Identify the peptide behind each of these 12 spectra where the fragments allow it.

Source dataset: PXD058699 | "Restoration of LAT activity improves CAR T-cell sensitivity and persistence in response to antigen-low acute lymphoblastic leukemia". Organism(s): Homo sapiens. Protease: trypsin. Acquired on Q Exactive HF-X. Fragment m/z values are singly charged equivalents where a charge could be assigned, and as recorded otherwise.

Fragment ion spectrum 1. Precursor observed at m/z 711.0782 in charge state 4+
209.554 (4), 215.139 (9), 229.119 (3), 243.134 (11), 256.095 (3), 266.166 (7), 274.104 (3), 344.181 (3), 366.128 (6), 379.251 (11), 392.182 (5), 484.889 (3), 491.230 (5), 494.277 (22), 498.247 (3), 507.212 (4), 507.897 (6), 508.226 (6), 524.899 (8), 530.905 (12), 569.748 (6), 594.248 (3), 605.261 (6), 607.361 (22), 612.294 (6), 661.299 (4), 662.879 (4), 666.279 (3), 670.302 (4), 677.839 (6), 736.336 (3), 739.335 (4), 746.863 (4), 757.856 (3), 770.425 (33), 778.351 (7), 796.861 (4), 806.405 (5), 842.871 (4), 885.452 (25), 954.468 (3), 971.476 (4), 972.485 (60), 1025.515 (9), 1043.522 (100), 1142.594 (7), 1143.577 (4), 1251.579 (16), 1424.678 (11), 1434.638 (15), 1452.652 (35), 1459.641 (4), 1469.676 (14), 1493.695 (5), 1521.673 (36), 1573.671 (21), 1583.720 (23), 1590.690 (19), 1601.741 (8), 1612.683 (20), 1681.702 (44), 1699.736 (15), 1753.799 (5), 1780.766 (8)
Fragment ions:
- 266.166: y2
- 379.251: y3
- 494.277: y4
- 607.361: y5
- 770.425: y6
- 885.452: y7
- 972.485: y8
- 1043.522: y9
- 1142.594: y10
- 243.134: b2
- 344.181: b3
- 605.261: b5
- 569.748: b9 2+
- 1251.579: b10
- 1452.652: b12
- 484.889: b12 3+
- 1612.683: b13
- 954.468: y8-H2O
- 1025.515: y9-H2O
- 806.405: b7-H3PO4
- 661.299: b11-NH3 2+
- 1434.638: b12-H2O
- 677.839: b12-H3PO4 2+
- 757.856: b13-H3PO4 2+
- 1601.741: b14-H3PO4
- 1681.702: b14-H2O
- 1780.766: b15-H2O
- 215.139: a2
- 229.119: internal LD
- 256.095: internal ASD-H2O
- 274.104: internal ASD
- 366.128: internal SDY
- 392.182: internal DYL
- 507.212: internal DYLD
Interpretation: IETM[Oxidation]NK[Label:2H(4)]S[Phospho]PHISNC[Carbamidomethyl]SVASDYLDLDK[Label:2H(4)] (98%)
Protein match: RAD51-associated protein 1 (RAD51AP1, Q96B01)
Protein positions: 133-156
Order not shown by the fragments: I1-E2, M4-N5, K6-H9, S11-N12, D23-K24

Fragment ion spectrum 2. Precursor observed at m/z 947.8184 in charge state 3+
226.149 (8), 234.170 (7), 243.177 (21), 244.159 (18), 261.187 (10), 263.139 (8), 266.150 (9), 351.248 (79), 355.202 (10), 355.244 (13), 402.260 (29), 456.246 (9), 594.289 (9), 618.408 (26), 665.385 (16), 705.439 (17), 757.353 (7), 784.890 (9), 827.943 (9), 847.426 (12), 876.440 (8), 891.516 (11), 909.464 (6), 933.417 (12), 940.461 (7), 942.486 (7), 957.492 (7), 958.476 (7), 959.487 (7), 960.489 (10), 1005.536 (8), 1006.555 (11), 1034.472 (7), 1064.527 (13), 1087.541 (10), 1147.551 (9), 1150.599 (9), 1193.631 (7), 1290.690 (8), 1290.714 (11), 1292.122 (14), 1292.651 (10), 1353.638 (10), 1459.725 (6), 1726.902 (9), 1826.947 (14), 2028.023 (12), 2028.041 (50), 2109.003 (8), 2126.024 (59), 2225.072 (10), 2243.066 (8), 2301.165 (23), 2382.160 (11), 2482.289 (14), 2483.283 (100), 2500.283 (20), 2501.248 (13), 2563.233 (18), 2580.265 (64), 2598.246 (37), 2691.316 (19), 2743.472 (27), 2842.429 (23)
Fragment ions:
- 355.202: y3
- 2126.024: y19
- 2225.072: y20
- 261.187: b2
- 933.417: y8-H3PO4
- 1034.472: y9-H3PO4
- 1147.551: y10-H3PO4
- 1459.725: y13-H3PO4
- 909.464: y17-H3PO4 2+
- 2028.041: y19-H3PO4
- 2109.003: y19-NH3
- 1193.631: y23-H3PO4 2+
- 2483.283: y24-H3PO4
- 2563.233: y24-H2O
- 2691.316: y25-H2O
- 243.177: b2-H2O
- 244.159: b2-NH3
- 456.246: internal PTGTV
Interpretation: K[Label:2H(4)]QPTGTVPLSVTAALQLTHS[Phospho]QEDSSR[Label:13C(6)] (70%); alternatively K[Label:2H(4)]QPTGTVPLSVTAALQLT[Phospho]HSQEDSSR[Label:13C(6)] (15%)
These differ only in where the modification sits.
Protein match: Polyhomeotic-like protein 2 (PHC2, Q8IXK0)
Protein positions: 714-739

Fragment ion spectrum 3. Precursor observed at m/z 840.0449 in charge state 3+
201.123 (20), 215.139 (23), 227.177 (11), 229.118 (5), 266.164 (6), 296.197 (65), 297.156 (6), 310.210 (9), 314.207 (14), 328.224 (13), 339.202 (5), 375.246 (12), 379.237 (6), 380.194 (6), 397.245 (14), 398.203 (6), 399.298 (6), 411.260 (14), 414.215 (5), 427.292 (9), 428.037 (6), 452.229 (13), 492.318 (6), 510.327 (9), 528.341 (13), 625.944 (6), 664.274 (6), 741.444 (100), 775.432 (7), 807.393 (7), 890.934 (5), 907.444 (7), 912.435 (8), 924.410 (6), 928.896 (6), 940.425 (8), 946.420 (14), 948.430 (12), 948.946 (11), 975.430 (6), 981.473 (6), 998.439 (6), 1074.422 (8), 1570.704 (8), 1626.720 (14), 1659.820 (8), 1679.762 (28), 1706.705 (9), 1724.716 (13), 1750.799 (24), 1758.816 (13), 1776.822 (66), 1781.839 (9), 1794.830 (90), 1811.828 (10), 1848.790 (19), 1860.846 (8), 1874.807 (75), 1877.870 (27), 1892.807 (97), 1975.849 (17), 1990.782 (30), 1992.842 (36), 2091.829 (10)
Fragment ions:
- 266.164: y2
- 452.229: y4
- 1990.782: y21
- 2091.829: y22
- 201.123: b2
- 314.207: b3
- 427.292: b4
- 528.341: b5
- 1724.716: y19-H3PO4
- 1892.807: y21-H3PO4
- 296.197: b3-H2O
- 510.327: b5-H2O
- 399.298: a4
- 807.393: prec-H3PO4 3+
- 297.156: internal PAGA
- 310.210: internal TLL-H2O
- 328.224: internal TLL
- 398.203: internal PAGAT
Interpretation: VTLLTPAGATGSGGGTS[Phospho]GDS[Phospho]SK[Label:2H(4)]GEDK[Label:2H(4)] (15%); alternatively VTLLTPAGATGSGGGTS[Phospho]GDSS[Phospho]K[Label:2H(4)]GEDK[Label:2H(4)] (15%); alternatively VTLLTPAGATGS[Phospho]GGGTSGDS[Phospho]SK[Label:2H(4)]GEDK[Label:2H(4)] (10%); alternatively VTLLTPAGATGSGGGT[Phospho]SGDS[Phospho]SK[Label:2H(4)]GEDK[Label:2H(4)] (10%)
These differ only in where the modification sits.

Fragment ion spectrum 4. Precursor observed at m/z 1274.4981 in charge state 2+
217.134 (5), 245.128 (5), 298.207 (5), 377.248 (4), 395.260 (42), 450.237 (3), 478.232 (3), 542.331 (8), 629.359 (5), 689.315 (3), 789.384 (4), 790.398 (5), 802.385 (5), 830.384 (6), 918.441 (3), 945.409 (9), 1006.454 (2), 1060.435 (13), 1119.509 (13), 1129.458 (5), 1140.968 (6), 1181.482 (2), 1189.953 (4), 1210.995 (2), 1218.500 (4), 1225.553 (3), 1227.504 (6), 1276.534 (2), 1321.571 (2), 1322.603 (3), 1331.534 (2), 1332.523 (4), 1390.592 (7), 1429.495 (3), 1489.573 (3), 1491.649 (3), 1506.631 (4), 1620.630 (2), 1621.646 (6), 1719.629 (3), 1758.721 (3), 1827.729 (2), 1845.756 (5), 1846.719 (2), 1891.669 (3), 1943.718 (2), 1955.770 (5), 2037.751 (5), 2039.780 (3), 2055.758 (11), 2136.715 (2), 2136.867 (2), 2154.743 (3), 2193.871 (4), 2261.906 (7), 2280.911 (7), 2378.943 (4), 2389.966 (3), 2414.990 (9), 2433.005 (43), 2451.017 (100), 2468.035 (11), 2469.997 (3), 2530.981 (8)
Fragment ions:
- 298.207: y2
- 395.260: y3
- 542.331: y4
- 629.359: y5
- 789.384: y6
- 918.441: y7
- 1119.509: y9
- 1321.571: y11
- 478.232: b5
- 830.384: b8
- 945.409: b9
- 1060.435: b10
- 1429.495: b13
- 377.248: y3-H2O
- 1390.592: y12-H3PO4
- 1620.630: y14-H3PO4
- 1129.458: b11-H3PO4
- 1331.534: b13-H3PO4
- 2055.758: b19-H3PO4
- 2136.715: b19-NH3
- 450.237: a5
- 802.385: a8
Interpretation: AVSGYQSHDDS[Phospho]SDNSEC[Carbamidomethyl]SFPFK[Label:2H(4)] (98%)
Protein match: Zinc finger MYM-type protein 2 (ZMYM2, Q9UBW7)
Protein positions: 1050-1071
Order not shown by the fragments: A1-Y5, Q6-H8, S12-D13, N14-S15, F21-K22

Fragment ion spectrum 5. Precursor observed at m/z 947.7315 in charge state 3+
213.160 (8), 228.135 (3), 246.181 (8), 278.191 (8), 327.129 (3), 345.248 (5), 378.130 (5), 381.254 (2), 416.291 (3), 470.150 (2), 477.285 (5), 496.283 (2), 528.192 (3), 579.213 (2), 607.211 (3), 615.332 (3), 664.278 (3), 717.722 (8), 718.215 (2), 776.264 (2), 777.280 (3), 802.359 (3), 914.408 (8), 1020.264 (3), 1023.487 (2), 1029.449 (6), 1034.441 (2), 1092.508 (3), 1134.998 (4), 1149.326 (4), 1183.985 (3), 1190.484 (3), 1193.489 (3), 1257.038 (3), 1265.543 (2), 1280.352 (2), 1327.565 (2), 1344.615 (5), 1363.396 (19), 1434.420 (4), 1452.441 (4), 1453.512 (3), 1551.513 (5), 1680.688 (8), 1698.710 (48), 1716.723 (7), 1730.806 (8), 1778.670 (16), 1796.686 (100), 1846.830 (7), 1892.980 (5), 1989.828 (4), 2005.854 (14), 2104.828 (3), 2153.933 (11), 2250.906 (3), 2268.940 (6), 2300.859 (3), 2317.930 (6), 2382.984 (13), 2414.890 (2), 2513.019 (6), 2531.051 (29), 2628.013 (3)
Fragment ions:
- 381.254: y3
- 496.283: y4
- 914.408: y8
- 1029.449: y9
- 2104.828: y18
- 1183.985: y20 2+
- 213.160: b2
- 1344.615: y12-H3PO4
- 1846.830: y17-H3PO4
- 2153.933: y19-H3PO4
- 2268.940: y20-H3PO4
- 1134.998: y20-H3PO4 2+
- 2531.051: y22-H3PO4
Interpretation: LVFDDFC[Carbamidomethyl]DSSNVS[Phospho]NK[Label:2H(4)]DSSEDDISR[Label:13C(6)] (75%); alternatively LVFDDFC[Carbamidomethyl]DS[Phospho]SNVSNK[Label:2H(4)]DSSEDDISR[Label:13C(6)] (5%); alternatively LVFDDFC[Carbamidomethyl]DSS[Phospho]NVSNK[Label:2H(4)]DSSEDDISR[Label:13C(6)] (5%)
These differ only in where the modification sits.
Protein match: ORC ubiquitin ligase 1 (OBI1, Q5W0B1)
Protein positions: 426-449

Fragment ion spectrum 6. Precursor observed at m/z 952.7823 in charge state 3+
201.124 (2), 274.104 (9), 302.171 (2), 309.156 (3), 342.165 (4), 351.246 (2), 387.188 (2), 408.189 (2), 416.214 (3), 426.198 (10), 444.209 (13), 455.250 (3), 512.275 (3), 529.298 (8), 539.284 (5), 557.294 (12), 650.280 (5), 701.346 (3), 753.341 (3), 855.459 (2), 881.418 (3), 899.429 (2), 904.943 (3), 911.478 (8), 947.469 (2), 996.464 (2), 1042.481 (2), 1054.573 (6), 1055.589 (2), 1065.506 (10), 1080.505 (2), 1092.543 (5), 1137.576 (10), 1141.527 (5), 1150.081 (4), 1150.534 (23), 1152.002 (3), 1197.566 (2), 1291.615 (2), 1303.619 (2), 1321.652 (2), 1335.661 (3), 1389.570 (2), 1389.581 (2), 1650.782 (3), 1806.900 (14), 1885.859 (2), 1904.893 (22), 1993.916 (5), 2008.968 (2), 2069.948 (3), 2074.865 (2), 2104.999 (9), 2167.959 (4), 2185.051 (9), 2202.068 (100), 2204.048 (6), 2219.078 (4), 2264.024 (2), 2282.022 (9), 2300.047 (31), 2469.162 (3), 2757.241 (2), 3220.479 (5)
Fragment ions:
- 701.346: y6
- 911.478: y8
- 1137.576: y10
- 1321.652: y12
- 1650.782: y14
- 996.464: y17 2+
- 2300.047: y20
- 1150.534: y20 2+
- 274.104: b3
- 387.188: b4
- 444.209: b5
- 557.294: b6
- 342.165: y6-H2O 2+
- 947.469: y17-H3PO4 2+
- 2104.999: y19-H3PO4
- 2202.068: y20-H3PO4
- 2282.022: y20-H2O
- 1141.527: y20-H2O 2+
- 426.198: b5-H2O
- 539.284: b6-H2O
- 416.214: a5
- 529.298: a6
- 309.156: internal PPN
- 650.280: internal PPNPED
Interpretation: TGDLGIPPNPEDR[Label:13C(6)]S[Phospho]PSPEPIYNSEGK[Label:2H(4)] (75%); alternatively TGDLGIPPNPEDR[Label:13C(6)]SPS[Phospho]PEPIYNSEGK[Label:2H(4)] (15%)
These differ only in where the modification sits.
Protein match: Splicing factor 1 (SF1, Q15637)
Protein positions: 67-92

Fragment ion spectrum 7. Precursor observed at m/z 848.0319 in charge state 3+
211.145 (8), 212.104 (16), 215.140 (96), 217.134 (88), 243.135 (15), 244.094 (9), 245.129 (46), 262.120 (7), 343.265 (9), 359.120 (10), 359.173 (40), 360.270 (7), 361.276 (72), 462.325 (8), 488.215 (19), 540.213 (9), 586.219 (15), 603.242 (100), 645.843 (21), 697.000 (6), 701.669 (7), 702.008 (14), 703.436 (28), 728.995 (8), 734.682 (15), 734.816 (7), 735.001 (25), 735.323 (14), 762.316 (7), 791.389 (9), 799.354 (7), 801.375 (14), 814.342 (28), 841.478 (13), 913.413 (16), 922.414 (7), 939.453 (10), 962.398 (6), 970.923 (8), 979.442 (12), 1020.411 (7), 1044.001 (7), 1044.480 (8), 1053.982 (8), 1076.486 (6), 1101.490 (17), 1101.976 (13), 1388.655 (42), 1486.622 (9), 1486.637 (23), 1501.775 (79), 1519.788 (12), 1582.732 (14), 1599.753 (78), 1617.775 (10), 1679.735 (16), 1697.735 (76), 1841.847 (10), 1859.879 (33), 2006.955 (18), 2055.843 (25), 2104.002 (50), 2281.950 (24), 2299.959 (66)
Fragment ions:
- 361.276: y3
- 462.325: y4
- 703.436: y7
- 1486.622: y13
- 1697.735: y15
- 2055.843: y18
- 2299.959: y20
- 243.135: b2
- 343.265: y3-H2O
- 939.453: y9-H3PO4
- 1020.411: y9-NH3
- 1388.655: y13-H3PO4
- 734.816: y13-H2O 2+
- 1599.753: y15-H3PO4
- 1679.735: y15-H2O
- 922.414: y17-H3PO4 2+
- 962.398: y17-H2O 2+
- 979.442: y18-H3PO4 2+
- 2281.950: y20-H2O
- 1101.490: y20-H3PO4 2+
- 215.140: a2
- 211.145: internal IP
- 212.104: internal PN
- 217.134: internal PF-CO
- 244.094: internal NE
- 245.129: internal PF
- 262.120: internal FN
- 359.120: internal NED
- 359.173: internal PFN
- 488.215: internal PFNE
- 603.242: internal PFNED
Interpretation: EIPFNEDPNPNTHS[Phospho]S[Phospho]GPSTPLK[Label:2H(4)] (70%); alternatively EIPFNEDPNPNT[Phospho]HSS[Phospho]GPSTPLK[Label:2H(4)] (10%); alternatively EIPFNEDPNPNT[Phospho]HS[Phospho]SGPSTPLK[Label:2H(4)] (10%)
These differ only in where the modification sits.
Protein match: C2 domain-containing protein 5 (C2CD5, Q86YS7)
Protein positions: 267-288

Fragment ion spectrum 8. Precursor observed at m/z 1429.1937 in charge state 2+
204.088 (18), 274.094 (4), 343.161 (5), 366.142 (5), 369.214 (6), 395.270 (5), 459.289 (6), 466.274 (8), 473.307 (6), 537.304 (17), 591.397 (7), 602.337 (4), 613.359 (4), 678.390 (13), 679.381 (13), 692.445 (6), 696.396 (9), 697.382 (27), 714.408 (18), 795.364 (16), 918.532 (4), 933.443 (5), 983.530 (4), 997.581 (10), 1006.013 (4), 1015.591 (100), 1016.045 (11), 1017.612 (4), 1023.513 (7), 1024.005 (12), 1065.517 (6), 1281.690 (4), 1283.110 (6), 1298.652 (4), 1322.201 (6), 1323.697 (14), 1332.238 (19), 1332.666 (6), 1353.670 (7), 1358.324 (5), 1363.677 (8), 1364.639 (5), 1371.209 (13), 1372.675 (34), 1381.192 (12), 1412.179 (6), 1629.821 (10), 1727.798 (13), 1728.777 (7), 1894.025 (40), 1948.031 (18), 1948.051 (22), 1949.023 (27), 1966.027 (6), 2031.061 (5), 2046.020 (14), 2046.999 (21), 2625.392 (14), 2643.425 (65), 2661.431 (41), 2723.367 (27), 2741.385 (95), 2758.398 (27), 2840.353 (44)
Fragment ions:
- 395.270: y3
- 591.397: y5
- 692.445: y6
- 918.532: y8
- 1015.591: y9
- 2046.020: y19
- 1023.513: y19 2+
- 343.161: b3
- 997.581: y9-H2O
- 1948.031: y19-H3PO4
- 1298.652: y24-H2O 2+
- 613.359: b6-H2O
- 714.408: b7-H3PO4
- 795.364: b7-NH3
- 1949.023: y19-H3PO4 isotope
Interpretation: QDVVGK[Label:2H(4)]T[Phospho]PPSTTVGSHS[Phospho]PPETPVLTR[Label:13C(6)] (80%); alternatively QDVVGK[Label:2H(4)]T[Phospho]PPSTTVGS[Phospho]HSPPETPVLTR[Label:13C(6)] (5%)
These differ only in where the modification sits.
Protein match: MYND-type zinc finger-containing chromatin reader ZMYND8 (ZMYND8, Q9ULU4)
Protein positions: 740-765

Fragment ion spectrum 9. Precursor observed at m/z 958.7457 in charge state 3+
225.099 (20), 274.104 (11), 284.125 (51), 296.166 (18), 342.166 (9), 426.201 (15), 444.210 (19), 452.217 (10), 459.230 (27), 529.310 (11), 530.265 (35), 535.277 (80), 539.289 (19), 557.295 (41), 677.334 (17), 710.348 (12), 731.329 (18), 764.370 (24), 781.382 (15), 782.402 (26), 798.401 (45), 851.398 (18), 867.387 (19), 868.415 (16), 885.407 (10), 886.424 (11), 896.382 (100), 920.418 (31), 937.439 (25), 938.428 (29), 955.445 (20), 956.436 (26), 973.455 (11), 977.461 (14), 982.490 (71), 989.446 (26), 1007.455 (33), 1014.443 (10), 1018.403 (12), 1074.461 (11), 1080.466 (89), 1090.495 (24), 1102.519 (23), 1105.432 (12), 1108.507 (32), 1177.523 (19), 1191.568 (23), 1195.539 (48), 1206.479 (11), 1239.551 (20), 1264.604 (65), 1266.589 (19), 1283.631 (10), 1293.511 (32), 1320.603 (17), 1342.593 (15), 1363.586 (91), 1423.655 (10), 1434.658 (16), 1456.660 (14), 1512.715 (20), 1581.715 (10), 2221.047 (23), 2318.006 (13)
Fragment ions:
- 296.166: y2
- 459.230: y3
- 530.265: y4
- 677.334: y5
- 764.370: y6
- 851.398: y7
- 426.201: y7 2+
- 1018.403: y8
- 1105.432: y9
- 1206.479: y10
- 1293.511: y11
- 225.099: b2
- 886.424: b9
- 973.455: b10
- 1191.568: b12
- 1320.603: b13
- 1434.658: b14
- 1581.715: b15
- 885.407: b17 2+
- 920.418: y8-H3PO4
- 1007.455: y9-H3PO4
- 1108.507: y10-H3PO4
- 1195.539: y11-H3PO4
- 1342.593: y12-H3PO4
- 1456.660: y13-H3PO4
- 989.446: y18-H3PO4 2+
- 710.348: b7-H2O
- 781.382: b8-H2O
- 868.415: b9-H2O
- 955.445: b10-H2O
- 1102.519: b11-H2O
- 2318.006: b23-H3PO4
Interpretation: SHTVTTTASSFAENFSTSS[Phospho]SSFAYDR[Label:13C(6)] (70%); alternatively SHTVTTTASSFAENFSTS[Phospho]SSSFAYDR[Label:13C(6)] (20%)
These differ only in where the modification sits.
Protein match: CKLF-like MARVEL transmembrane domain-containing protein 8 (CMTM8, Q8IZV2)
Protein positions: 9-34

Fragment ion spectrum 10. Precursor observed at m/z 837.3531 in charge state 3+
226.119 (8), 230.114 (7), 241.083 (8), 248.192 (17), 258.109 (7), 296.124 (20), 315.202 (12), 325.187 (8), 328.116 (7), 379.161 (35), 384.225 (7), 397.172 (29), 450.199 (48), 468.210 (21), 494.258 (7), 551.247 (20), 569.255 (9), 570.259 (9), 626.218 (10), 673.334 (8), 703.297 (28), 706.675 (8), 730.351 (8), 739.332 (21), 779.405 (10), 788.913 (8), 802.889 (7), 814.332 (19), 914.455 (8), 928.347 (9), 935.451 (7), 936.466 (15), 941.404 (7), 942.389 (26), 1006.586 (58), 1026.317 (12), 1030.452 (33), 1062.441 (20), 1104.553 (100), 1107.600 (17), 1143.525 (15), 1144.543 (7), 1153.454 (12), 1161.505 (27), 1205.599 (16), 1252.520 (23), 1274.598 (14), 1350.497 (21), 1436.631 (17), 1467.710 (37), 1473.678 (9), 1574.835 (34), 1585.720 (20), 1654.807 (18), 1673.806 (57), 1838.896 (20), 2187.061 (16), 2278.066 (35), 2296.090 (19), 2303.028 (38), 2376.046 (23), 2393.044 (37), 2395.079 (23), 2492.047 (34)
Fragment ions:
- 248.192: y2
- 703.297: y7
- 1030.452: y10
- 1143.525: y11
- 1467.710: y14
- 802.889: y15 2+
- 1838.896: y17
- 258.109: b2
- 397.172: y3-H2O
- 814.332: y8-NH3
- 941.404: y9-H2O
- 942.389: y9-NH3
- 241.083: b2-NH3
- 328.116: b3-NH3
- 1026.317: b8-NH3
- 626.218: b10-NH3 2+
- 1350.497: b11-NH3
- 230.114: a2
- 325.187: internal PQV
Interpretation: QESC[Carbamidomethyl]S[Phospho]PHHPQVLAQQGSGSS[Phospho]PK[Label:2H(4)] (55%); alternatively QESC[Carbamidomethyl]S[Phospho]PHHPQVLAQQGS[Phospho]GSSPK[Label:2H(4)] (20%); alternatively QESC[Carbamidomethyl]S[Phospho]PHHPQVLAQQGSGS[Phospho]SPK[Label:2H(4)] (10%)
These differ only in where the modification sits.
Protein match: Zinc finger protein 687 (ZNF687, Q8N1G0)
Protein positions: 223-244

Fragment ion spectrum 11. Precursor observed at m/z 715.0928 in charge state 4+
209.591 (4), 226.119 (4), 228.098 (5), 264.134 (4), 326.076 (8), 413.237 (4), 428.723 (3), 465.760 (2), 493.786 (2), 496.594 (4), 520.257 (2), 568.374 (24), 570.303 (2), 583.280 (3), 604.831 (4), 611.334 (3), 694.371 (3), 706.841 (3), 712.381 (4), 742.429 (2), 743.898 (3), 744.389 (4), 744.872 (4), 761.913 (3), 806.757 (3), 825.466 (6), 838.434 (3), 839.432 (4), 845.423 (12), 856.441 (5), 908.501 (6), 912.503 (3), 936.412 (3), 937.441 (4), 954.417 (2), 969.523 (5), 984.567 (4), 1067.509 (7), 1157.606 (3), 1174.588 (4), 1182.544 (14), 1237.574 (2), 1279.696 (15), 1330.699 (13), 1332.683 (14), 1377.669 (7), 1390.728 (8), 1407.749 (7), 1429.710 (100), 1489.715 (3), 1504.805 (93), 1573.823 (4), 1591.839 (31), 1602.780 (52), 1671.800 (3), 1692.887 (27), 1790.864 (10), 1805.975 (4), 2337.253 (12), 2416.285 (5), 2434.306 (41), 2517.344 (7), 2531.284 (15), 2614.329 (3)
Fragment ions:
- 568.374: y4
- 1377.669: y11
- 1602.780: y13
- 1790.864: y15
- 326.076: b3
- 954.417: b9
- 1067.509: b10
- 1174.588: y9-H2O
- 604.831: y10-H3PO4 2+
- 1279.696: y11-H3PO4
- 1407.749: y12-H3PO4
- 1504.805: y13-H3PO4
- 1591.839: y14-H3PO4
- 1671.800: y14-H2O
- 1692.887: y15-H3PO4
- 1805.975: y16-H3PO4
- 2337.253: y21-H3PO4
- 2434.306: y22-H3PO4
- 228.098: b3-H3PO4
- 712.381: b7-H3PO4
- 856.441: b9-H3PO4
- 936.412: b9-H2O
- 428.723: b9-H3PO4 2+
- 969.523: b10-H3PO4
- 1157.606: b12-H3PO4
- 1237.574: b12-H2O
- 226.119: internal PQ
Interpretation: S[Phospho]GTPPR[Label:13C(6)]QGSITSPQANEQSVT[Phospho]PQR[Label:13C(6)]R[Label:13C(6)] (40%); alternatively SGT[Phospho]PPR[Label:13C(6)]QGSITSPQANEQSVT[Phospho]PQR[Label:13C(6)]R[Label:13C(6)] (25%); alternatively S[Phospho]GTPPR[Label:13C(6)]QGSITSPQANEQS[Phospho]VTPQR[Label:13C(6)]R[Label:13C(6)] (15%); alternatively SGT[Phospho]PPR[Label:13C(6)]QGSITSPQANEQS[Phospho]VTPQR[Label:13C(6)]R[Label:13C(6)] (10%)
These differ only in where the modification sits.
Protein match: Serine/arginine repetitive matrix protein 2 (SRRM2, Q9UQ35)
Protein positions: 846-870

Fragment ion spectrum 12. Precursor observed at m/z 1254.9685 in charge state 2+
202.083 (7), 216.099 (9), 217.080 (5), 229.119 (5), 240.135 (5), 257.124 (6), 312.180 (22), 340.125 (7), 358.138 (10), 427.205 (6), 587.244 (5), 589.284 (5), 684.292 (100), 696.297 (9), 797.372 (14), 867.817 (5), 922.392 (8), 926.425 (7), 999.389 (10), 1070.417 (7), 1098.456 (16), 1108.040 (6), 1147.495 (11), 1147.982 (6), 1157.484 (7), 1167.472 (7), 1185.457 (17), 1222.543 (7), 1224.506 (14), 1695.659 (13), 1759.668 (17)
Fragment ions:
- 312.180: y2
- 427.205: y3
- 587.244: y4
- 684.292: y5
- 797.372: y6
- 926.425: y7
- 1098.456: y9
- 202.083: b2
- 1167.472: y10-H3PO4
- 1224.506: y11-H3PO4
- 1759.668: y16-H3PO4
- 358.138: b4-H2O
Interpretation: SNSSYLGSDEM[Oxidation]GS[Phospho]GDELPC[Carbamidomethyl]DMR[Label:13C(6)] (95%)
Protein match: Phosphatidylinositol 3,4,5-trisphosphate-dependent Rac exchanger 1 protein (PREX1, Q8TCU6)
Protein positions: 1188-1209
Order not shown by the fragments: S1-N2, S3-S13, G14-D15, M21-R22